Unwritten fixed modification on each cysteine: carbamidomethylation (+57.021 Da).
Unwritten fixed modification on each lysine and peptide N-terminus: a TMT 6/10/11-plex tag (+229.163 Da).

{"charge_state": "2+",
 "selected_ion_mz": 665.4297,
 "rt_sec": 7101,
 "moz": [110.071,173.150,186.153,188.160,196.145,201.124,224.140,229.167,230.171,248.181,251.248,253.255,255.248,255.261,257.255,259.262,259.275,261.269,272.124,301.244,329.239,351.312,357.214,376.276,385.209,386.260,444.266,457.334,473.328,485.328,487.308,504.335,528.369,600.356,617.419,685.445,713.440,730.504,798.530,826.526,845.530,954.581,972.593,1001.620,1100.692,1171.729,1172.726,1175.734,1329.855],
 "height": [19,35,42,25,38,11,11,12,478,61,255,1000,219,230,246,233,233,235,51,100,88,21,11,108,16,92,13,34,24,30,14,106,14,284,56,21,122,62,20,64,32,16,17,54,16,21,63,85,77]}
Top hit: VGVDLIQK (confidence 99%)
Mods: only the fixed ones
Mass error: +1.1 ppm
Intensity explained: 38%
Backbone bonds with an ion: 7 of 7
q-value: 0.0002
Residues whose order the peaks leave open: none
Peak assignments:
ion	m/z
y1+ +K	376.276
y2+ +Q	504.335
y3+ +I	617.419
y4+ +L	730.504
y5+ +D	845.530
y7+ +GV	1001.620
b1+ +V	329.239
b2+ +G	386.260
b3+ +V	485.328
b4+ +D	600.356
b5+ +L	713.440
b6+ +I	826.526
b7+ +Q	954.581
y2-NH3+	487.308
a1+	301.244
a3+	457.334
a5+	685.445
a6+	798.530
p+	1329.855
GVD internal	272.124
GVDL internal	385.209
tag ion	230.171

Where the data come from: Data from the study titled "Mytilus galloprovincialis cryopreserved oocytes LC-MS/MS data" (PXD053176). The origin of the sample is Mytilus galloprovincialis. Sample conditions: material: oocytes; multiplexed conditions: seawater control, DMSO 1.5 M, ethylene glycol 1.5 M, each cryoprotectant with flash freezing or monitored slow freezing; fraction: 6. Digestion enzyme: trypsin. Mass spectrometer used: LTQ Orbitrap Elite.